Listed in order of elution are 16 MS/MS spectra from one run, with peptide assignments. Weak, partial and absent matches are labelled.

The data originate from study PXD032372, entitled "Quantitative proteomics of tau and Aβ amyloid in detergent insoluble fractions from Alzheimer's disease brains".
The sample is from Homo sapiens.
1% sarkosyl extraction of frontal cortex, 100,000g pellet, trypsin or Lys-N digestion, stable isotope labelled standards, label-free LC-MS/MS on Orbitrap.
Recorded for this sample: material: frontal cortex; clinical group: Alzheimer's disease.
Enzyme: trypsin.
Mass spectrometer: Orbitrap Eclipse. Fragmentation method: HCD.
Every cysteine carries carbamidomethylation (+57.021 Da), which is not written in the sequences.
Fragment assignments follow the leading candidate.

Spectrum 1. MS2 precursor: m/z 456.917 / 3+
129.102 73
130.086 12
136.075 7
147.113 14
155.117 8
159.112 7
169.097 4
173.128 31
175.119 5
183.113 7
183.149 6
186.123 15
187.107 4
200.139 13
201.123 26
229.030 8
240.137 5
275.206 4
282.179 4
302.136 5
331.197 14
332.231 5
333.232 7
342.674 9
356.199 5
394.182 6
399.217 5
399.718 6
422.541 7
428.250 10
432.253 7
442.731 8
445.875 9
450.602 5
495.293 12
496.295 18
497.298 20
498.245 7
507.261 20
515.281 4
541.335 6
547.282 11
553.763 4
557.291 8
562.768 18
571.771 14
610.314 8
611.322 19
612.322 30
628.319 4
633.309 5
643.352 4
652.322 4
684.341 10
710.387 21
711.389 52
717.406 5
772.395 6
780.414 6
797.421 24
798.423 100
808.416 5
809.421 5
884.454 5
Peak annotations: y1-H2O at 129.102; y1-NH3 at 130.086; y1 at 147.113; y3 at 331.197; b3 at 394.182; y4 at 428.250; b4 at 507.261; y5 at 515.281; b6 at 717.406
Interpretation: HQQIPLHSPPSK - 90%
Bonds covered: 7 of 11 | Stretches of unproven order: H1-Q3, P5-L6, P10-S11

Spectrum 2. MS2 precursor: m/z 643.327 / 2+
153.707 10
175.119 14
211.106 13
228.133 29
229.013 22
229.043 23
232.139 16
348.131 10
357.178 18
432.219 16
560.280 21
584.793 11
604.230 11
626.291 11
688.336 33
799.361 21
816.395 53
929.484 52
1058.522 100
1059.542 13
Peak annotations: y1 at 175.119; b2-NH3 at 211.106; b2 at 228.133; y2 at 232.139; b3 at 357.178; y4 at 432.219; y5 at 560.280; y10-H2O++ at 584.793; y6 at 688.336; y7-NH3 at 799.361; y7 at 816.395; y8 at 929.484; y9 at 1058.522
Interpretation: VQELQQQAEGR - 99%
Bonds covered: 8 of 10 | Stretches of unproven order: V1-Q2, A8-E9

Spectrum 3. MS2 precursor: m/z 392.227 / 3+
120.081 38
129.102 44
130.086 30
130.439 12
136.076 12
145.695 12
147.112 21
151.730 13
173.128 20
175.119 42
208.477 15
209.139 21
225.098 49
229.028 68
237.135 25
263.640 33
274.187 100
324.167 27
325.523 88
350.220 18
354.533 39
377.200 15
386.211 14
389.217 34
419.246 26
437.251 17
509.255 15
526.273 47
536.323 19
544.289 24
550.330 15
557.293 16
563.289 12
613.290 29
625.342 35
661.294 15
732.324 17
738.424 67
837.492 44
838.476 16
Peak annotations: a2 at 173.128; y1 at 175.119; internal-HV-CO at 209.139; internal-SH at 225.098; internal-HV at 237.135; y4++ at 263.640; y2 at 274.187; internal-SHV at 324.167; y8+++ at 325.523; internal-HVL at 350.220; y9+++ at 354.533; y3 at 389.217; y7++ at 419.246; b4 at 437.251; y4 at 526.273; b5 at 550.330; y5 at 625.342; y6 at 738.424; y7 at 837.492
Interpretation: LSHVLVHDVR - 99%
Bonds covered: 9 of 9 | Stretches of unproven order: none

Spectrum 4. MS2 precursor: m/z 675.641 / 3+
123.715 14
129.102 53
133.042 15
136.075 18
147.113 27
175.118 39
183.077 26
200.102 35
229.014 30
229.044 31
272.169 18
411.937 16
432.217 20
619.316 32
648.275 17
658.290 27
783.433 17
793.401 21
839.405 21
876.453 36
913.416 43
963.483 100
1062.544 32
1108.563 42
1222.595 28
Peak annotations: imm. C(cam) at 133.042; y1 at 175.118; b2-NH3 at 183.077; b2 at 200.102; y5 at 619.316; y8 at 876.453; y16++ at 913.416; y9 at 963.483; y10 at 1062.544; y11 at 1222.595
Interpretation: AQSCENLCVSGSLNDSKR - 90%
Bonds covered: 7 of 17 | Stretches of unproven order: A1-Q2, S3-L7, G11-L13, N14-K17

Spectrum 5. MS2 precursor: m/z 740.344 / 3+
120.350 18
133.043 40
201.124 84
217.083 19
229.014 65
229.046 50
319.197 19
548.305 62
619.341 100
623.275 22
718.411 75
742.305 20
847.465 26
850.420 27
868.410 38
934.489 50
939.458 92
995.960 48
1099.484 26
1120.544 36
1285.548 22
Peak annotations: imm. C(cam) at 133.043; a2 at 201.124; internal-ES at 217.083; y3 at 319.197; y6 at 548.305; y7 at 619.341; y8 at 718.411; b14-H2O++ at 742.305; b8 at 868.410; y10 at 934.489; b9 at 939.458; y20++ at 995.960; b10 at 1099.484; y12 at 1120.544; b12 at 1285.548
Interpretation: EVPREEGAACGESEVAGATATK - 90%
Bonds covered: 9 of 21 | Stretches of unproven order: E1-V2, P3-A8, G11-E12, S13-E14, G17-T19, A20-K22

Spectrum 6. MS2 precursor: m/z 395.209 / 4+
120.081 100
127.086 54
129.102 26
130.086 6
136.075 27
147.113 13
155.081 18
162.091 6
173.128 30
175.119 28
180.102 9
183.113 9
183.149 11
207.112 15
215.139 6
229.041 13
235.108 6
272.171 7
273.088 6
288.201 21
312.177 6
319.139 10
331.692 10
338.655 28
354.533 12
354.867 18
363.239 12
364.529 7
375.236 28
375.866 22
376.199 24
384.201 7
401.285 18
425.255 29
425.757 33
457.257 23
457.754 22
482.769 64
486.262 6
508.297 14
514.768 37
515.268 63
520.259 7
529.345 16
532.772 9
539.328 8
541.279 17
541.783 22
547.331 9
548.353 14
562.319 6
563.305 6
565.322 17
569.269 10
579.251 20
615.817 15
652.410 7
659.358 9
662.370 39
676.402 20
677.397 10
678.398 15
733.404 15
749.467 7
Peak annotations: imm. F at 120.081; y1 at 175.119; a2 at 207.112; b2 at 235.108; y2 at 312.177; y6++ at 331.692; y9++ at 486.262; y5 at 565.322; y12++ at 615.817; y6 at 662.370; y7 at 733.404
Interpretation: FSLGTTTHAPPGVHR - 99%
Bonds covered: 8 of 14 | Stretches of unproven order: F1-S2, G4-T6, T7-H8, P11-V13

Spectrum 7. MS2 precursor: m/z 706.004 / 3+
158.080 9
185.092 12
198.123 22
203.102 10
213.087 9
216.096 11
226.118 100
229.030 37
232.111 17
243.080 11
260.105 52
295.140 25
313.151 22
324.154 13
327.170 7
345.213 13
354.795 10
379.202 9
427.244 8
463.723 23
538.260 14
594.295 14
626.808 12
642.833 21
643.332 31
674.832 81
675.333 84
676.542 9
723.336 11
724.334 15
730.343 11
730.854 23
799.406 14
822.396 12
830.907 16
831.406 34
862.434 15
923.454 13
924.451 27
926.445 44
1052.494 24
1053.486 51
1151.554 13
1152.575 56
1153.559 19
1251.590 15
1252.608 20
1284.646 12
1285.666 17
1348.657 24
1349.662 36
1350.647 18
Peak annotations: a2 at 203.102; b2-H2O at 213.087; internal-QPS-H2O at 295.140; internal-QPS at 313.151; internal-PPE at 324.154; y3 at 345.213; y8++ at 463.723; internal-PQPSQ at 538.260; y12-CH4SO++ at 642.833; y12-CH4SO++ isotope at 643.332; y12++ at 674.832; y12++ isotope at 675.333; y13-NH3++ at 730.343; y15-NH3++ at 822.396; y15++ at 830.907; y8 at 926.445; y11 at 1251.590; y12 at 1348.657; y12 isotope at 1349.662
Interpretation: ETPQPSQPPEVPAHEM(ox)PTK - 90%
Bonds covered: 5 of 18 | Stretches of unproven order: E1-Q4, P5-Q7, P9-V11, P12-M16, P17-K19
Probably mixed in: VCVETVESGAMTK (2+), giving b2 at 260.105; y3 at 379.202; y6 at 594.295; y7 at 723.336; y9 at 923.454; y10 at 1052.494; y11 at 1151.554

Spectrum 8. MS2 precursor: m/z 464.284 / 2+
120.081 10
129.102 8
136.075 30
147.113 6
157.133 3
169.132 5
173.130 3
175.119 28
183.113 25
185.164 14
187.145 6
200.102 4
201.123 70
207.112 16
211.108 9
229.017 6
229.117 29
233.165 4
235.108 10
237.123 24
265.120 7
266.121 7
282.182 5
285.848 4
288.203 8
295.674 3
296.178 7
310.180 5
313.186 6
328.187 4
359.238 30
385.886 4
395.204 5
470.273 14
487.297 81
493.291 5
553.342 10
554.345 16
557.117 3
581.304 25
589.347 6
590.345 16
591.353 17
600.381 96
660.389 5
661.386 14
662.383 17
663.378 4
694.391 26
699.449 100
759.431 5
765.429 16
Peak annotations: y1 at 175.119; internal-QA at 200.102; a2 at 201.123; b2-H2O at 211.108; b2 at 229.117; y2 at 288.203; b3-H2O at 310.180; internal-IQA at 313.186; b3 at 328.187; y3 at 359.238; y4-NH3 at 470.273; y4 at 487.297; y5 at 600.381; y6 at 699.449
Interpretation: EVVIQAIR - 99%
Bonds covered: 6 of 7 | Stretches of unproven order: E1-V2

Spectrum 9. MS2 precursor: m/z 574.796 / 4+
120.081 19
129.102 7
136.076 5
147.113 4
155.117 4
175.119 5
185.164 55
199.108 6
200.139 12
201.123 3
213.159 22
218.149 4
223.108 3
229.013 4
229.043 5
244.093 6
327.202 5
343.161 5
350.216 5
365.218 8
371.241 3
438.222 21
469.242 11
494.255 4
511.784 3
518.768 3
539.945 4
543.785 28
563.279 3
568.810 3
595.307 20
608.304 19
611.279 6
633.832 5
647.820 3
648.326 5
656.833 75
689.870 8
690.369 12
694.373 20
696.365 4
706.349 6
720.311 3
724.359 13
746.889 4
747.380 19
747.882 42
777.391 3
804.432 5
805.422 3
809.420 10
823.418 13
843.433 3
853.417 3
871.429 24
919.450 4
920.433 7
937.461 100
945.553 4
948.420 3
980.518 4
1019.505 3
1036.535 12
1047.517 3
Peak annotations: imm. F at 120.081; y1 at 175.119; y6++ at 350.216; y3 at 371.241; y12+++ at 438.222; y10++ at 543.785; y11++ at 608.304; b6 at 611.279; y12-H2O++ at 647.820; y12-NH3++ at 648.326; y12++ at 656.833; a7 at 696.365; b7-H2O at 706.349; b7 at 724.359; a8 at 843.433; b8-H2O at 853.417; b8 at 871.429; y19-H2O++ at 1047.517
Interpretation: ALSHDSIFIPESGQDATRPVR - 90%
Bonds covered: 9 of 20 | Stretches of unproven order: A1-S6, S12-D15, A16-R18, P19-V20

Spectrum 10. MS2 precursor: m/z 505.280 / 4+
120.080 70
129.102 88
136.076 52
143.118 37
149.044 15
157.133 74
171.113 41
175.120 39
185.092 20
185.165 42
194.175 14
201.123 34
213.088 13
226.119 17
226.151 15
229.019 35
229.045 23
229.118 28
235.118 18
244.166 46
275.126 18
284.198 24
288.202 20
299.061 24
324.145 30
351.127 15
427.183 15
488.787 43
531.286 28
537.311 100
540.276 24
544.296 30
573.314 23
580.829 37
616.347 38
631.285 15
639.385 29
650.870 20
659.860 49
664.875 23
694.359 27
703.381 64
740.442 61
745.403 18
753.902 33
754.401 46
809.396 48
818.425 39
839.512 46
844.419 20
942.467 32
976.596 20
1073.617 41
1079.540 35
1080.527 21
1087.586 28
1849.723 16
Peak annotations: a2 at 143.118; b2 at 171.113; y1 at 175.120; internal-SP at 185.092; internal-VT at 201.123; internal-VE at 229.118; internal-PH at 235.118; b3 at 284.198; y2 at 288.202; y8++ at 488.787; y9++ at 537.311; y10++ at 580.829; y11++ at 616.347; y5 at 639.385; y12++ at 659.860; y13++ at 703.381; y6 at 740.442; y14-NH3++ at 745.403; y14++ at 753.902; y14++ isotope at 754.401; y15++ at 818.425; y7 at 839.512; y9 at 1073.617
Interpretation: LGLVETSSASPHVTHITIR - 99%
Bonds covered: 15 of 18 | Stretches of unproven order: L1-G2, H15-T17

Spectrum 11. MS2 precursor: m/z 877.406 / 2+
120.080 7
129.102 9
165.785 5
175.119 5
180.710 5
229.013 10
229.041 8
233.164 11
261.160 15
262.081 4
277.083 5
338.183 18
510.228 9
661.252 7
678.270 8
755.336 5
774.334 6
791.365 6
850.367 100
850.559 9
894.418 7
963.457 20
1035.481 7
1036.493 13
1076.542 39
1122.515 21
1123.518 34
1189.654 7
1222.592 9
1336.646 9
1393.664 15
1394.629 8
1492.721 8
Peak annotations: y1 at 175.119; internal-EM(ox) at 277.083; y2 at 338.183; y4 at 510.228; b6-NH3 at 661.252; b6 at 678.270; b7-NH3 at 774.334; b7 at 791.365; y7 at 850.367; y8 at 963.457; y9 at 1076.542
Interpretation: SSEM(ox)NILIPQDGDYR - 90%
Bonds covered: 6 of 14 | Stretches of unproven order: S1-I6, P9-D11, G12-D13

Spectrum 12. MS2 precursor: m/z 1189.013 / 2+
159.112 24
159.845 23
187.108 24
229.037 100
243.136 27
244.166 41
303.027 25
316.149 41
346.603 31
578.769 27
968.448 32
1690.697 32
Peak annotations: a2 at 159.112; b2 at 187.108; y2 at 244.166; b3 at 316.149; y15 at 1690.697
Interpretation: SVELEESSTDEDFFQSSTDPK - 60%

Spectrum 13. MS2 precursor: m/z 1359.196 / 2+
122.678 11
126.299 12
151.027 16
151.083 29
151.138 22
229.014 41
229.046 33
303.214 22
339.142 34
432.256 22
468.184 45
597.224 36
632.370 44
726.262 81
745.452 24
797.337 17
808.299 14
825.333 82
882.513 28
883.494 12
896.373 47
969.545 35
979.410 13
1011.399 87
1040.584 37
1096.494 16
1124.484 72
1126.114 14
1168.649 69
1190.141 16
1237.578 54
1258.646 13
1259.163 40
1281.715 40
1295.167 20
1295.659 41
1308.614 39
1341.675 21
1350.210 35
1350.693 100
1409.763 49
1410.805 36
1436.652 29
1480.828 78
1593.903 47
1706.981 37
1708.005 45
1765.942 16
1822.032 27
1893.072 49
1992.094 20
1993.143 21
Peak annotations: y2 at 303.214; b3 at 339.142; y3 at 432.256; b4 at 468.184; b5 at 597.224; y5 at 632.370; b6 at 726.262; y6 at 745.452; a7 at 797.337; b7-NH3 at 808.299; b7 at 825.333; y7 at 882.513; b8 at 896.373; y8 at 969.545; b9 at 1011.399; y9 at 1040.584; a10 at 1096.494; b10 at 1124.484; y10 at 1168.649; y21++ at 1190.141; b11 at 1237.578; y22++ at 1258.646; y11 at 1281.715; b12 at 1308.614; precursor-H2O++ at 1350.210; precursor-NH3++ at 1350.693; y12 at 1409.763; b13 at 1436.652; y13 at 1480.828; y14 at 1593.903; y15 at 1706.981; y16 at 1822.032; y17 at 1893.072; y18 at 1992.094
Interpretation: SNHEEEVADLLAQIQASHITVERK - 99%
Bonds covered: 20 of 23 | Stretches of unproven order: S1-N2, T20-V21, R23-K24

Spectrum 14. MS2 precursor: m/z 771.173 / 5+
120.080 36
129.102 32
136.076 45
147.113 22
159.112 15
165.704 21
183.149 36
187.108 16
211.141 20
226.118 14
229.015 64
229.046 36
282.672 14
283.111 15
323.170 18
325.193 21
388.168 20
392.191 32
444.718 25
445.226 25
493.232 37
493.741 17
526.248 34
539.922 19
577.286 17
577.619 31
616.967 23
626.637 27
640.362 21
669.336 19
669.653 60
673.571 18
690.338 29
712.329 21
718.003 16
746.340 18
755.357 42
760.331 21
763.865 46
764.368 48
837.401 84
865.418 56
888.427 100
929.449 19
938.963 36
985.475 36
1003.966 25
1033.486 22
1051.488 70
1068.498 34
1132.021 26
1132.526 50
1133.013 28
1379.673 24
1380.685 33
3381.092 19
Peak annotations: imm. F at 120.080; y1-H2O at 129.102; imm. Y at 136.076; y1 at 147.113; y2-NH3 at 187.108; y8++ at 444.718; y9++ at 526.248; b16+++ at 577.286; b16+++ isotope at 577.619; y12++ at 690.338; b19+++ at 712.329; b16++ at 865.418; y8 at 888.427; b17++ at 938.963; y9-H2O at 1033.486; y9 at 1051.488; b20++ at 1132.021; b20++ isotope at 1132.526; y12 at 1379.673; y12 isotope at 1380.685
Interpretation: RYGHGVSEEDKGFGPIFEEQPINTIYPEESLEGK - 60%

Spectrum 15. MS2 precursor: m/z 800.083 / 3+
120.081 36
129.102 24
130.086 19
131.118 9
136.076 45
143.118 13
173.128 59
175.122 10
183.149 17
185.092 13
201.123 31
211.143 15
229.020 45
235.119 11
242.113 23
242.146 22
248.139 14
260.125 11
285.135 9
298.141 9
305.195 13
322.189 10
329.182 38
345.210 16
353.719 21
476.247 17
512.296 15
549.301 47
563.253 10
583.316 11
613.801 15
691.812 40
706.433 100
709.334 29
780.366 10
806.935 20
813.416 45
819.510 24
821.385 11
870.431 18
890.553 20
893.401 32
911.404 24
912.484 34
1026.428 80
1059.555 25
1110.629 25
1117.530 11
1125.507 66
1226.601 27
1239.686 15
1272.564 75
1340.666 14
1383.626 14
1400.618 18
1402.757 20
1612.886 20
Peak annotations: imm. F at 120.081; y1 at 175.122; y4-NH3++ at 248.139; y4 at 512.296; b10++ at 613.801; y7 at 813.416; b7 at 870.431; y8 at 912.484; y9 at 1059.555; b10 at 1226.601
Interpretation: EIDRQEVINELFVTEASHLR - 90%
Bonds covered: 7 of 19 | Stretches of unproven order: E1-V7, I8-E10, T14-A16, S17-L19
Probably mixed in: TTGIVM(ox)DSGDGVTHTVPIYEGYALPHAILR (4+), giving b3 at 260.125; y6 at 706.433; y8 at 890.553; y11 at 1239.686; y14 at 1612.886

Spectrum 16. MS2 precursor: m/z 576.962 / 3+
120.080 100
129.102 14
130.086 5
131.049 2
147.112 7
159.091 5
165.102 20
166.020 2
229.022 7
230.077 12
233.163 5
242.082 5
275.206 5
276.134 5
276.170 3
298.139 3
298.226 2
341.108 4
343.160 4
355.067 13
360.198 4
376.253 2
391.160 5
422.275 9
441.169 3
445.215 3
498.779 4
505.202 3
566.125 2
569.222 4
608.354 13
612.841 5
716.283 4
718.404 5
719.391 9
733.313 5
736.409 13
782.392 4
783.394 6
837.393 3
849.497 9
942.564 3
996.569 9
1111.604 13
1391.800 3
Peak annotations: imm. F at 120.080; y1-H2O at 129.102; y1-NH3 at 130.086; y1 at 147.112; imm. W at 159.091; internal-DN at 230.077; y2 at 275.206; b2 at 276.134; internal-FK at 276.170; internal-DNL at 343.160; y5-NH3++ at 360.198; b3 at 391.160; y3 at 422.275; b4 at 505.202; y4 at 608.354; y9++ at 612.841; b6-NH3 at 716.283; y5-NH3 at 719.391; b6 at 733.313; y5 at 736.409; y6 at 849.497; y7 at 996.569
Interpretation: FQDNLDFIQWFKK - 99%
Bonds covered: 10 of 12 | Stretches of unproven order: F1-Q2, L5-D6